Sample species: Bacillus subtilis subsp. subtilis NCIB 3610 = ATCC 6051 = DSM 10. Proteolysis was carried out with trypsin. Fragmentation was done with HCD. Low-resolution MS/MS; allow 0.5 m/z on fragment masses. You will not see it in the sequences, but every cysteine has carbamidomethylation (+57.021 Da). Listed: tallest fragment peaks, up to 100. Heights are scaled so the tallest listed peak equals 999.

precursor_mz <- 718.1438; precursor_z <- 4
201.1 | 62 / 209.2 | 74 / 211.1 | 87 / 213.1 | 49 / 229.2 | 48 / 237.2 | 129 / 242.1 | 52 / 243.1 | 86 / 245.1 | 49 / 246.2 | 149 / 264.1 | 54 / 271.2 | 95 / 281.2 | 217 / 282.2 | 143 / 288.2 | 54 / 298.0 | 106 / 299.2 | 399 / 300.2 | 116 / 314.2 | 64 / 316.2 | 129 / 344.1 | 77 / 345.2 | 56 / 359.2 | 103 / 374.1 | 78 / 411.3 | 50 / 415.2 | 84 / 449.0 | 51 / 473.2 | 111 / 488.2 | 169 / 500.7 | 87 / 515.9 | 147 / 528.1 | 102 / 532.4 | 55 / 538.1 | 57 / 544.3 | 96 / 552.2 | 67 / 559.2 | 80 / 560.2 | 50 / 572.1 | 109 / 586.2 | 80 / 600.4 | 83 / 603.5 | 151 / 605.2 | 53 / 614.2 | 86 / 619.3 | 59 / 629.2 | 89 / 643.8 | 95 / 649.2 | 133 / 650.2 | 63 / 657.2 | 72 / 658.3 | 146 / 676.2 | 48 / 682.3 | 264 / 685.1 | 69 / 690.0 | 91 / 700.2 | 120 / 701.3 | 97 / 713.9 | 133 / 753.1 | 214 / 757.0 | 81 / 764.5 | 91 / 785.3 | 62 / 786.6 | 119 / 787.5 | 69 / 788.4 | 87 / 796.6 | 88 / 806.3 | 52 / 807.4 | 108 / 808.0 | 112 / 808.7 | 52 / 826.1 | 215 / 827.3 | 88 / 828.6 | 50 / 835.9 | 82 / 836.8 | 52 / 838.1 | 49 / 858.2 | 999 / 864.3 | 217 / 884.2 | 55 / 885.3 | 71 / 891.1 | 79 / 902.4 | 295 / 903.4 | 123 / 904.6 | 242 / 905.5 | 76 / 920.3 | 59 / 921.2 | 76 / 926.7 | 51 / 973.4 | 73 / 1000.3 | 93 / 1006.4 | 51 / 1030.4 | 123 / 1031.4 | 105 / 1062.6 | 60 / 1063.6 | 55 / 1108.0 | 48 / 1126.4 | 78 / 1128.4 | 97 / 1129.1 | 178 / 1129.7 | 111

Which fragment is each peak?
246.2 y2 +VK, 359.2 y3 +L, 488.2 y4 +E, 559.2 y5 +A, 658.3 y6 +V, 902.4 y8 +DE, 1030.4 y9 +K, 515.9 y9++, 786.6 y14++, 835.9 y15++ +V, 904.6 y16++ +H, 603.5 y16+++, 682.3 y18+++ +VH, 1129.1 y20++ +PD, 796.6 y21+++ +M, 858.2 y23+++ +PS, 299.2 b3 +KAV, 614.2 b6 +PSM, 1062.6 b10, 600.4 b11++ +H, 807.4 b15++, 864.3 b16++ +L, 281.2 b3-H2O, 271.2 a3, 903.4 y8 iso1

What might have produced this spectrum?
- KAVPSMPDVHHVSLDLLKDEVAELVK 99%

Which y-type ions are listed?
y2, y3, y4, y5, y6, y8, y9, y14, y15, y16, y18, y20, y21 and y23.

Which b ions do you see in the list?
b3, b6, b10, b11, b15 and b16.

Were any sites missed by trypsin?
The count is 2, after K1 and K18.